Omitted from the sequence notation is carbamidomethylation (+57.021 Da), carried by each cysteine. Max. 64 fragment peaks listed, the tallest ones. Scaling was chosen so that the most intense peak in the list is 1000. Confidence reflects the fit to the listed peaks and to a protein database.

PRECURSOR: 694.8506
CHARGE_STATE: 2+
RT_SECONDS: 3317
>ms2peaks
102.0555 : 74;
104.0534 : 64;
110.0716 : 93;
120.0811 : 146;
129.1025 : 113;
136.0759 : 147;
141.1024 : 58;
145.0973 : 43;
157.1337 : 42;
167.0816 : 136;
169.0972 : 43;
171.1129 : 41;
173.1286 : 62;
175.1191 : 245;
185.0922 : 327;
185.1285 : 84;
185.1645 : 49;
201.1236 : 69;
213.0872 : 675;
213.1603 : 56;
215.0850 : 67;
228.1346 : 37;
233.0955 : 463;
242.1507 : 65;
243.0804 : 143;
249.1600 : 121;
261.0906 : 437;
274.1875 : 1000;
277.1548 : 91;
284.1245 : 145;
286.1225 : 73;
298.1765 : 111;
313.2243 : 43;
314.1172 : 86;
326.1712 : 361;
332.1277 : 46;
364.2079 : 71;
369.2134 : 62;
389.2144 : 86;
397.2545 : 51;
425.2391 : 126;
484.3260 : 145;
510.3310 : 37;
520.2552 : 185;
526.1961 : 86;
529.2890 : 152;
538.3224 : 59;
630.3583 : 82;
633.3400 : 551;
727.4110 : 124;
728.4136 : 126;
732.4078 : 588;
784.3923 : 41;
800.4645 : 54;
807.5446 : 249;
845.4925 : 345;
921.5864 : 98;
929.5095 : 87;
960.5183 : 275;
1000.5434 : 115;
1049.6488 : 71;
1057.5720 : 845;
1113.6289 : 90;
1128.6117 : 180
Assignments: 175.1191 (y1 +R), 274.1875 (y2 +V), 389.2144 (y3 +D), 520.2552 (y4 +M), 633.3400 (y5 +L), 732.4078 (y6 +V), 845.4925 (y7 +I), 960.5183 (y8 +D), 1057.5720 (y9 +P), 529.2890 (y9(2+)), 1128.6117 (y10 +A), 261.0906 (b2 +EM), 332.1277 (b3 +A), 243.0804 (b2-H2O), 314.1172 (b3-H2O), 526.1961 (b5-H2O), 102.0555 (a1), 233.0955 (a2), 141.1024 (internal AP-CO), 169.0972 (internal AP), 185.0922 (internal PD-CO), 185.1645 (internal IV-CO), 213.0872 (internal PD), 213.1603 (internal IV), 284.1245 (internal APD), 326.1712 (internal PDI), 425.2391 (internal PDIV), 538.3224 (internal PDIVL), 104.0534 (immonium M)
Top candidate: EMAPDIVLMDVR
Estimated probability: 0.99
Competing matches: -
Modified residues: none; Formula: C59H101N15O19S2; Precursor mass error: +1.9 ppm; Explained intensity: 72%; From protein: Uncharacterized protein (FRAAL1304, Q0RR57); Order taken from the database: E1-M2

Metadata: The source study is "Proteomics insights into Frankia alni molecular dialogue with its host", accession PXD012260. Organism of origin: Frankia alni ACN14a. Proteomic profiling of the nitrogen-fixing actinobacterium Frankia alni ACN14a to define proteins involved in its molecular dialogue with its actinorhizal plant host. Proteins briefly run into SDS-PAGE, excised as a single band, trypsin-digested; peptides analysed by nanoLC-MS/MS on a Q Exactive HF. Conditions of this sample: strain: ACN14a. Proteins were cut into peptides with trypsin.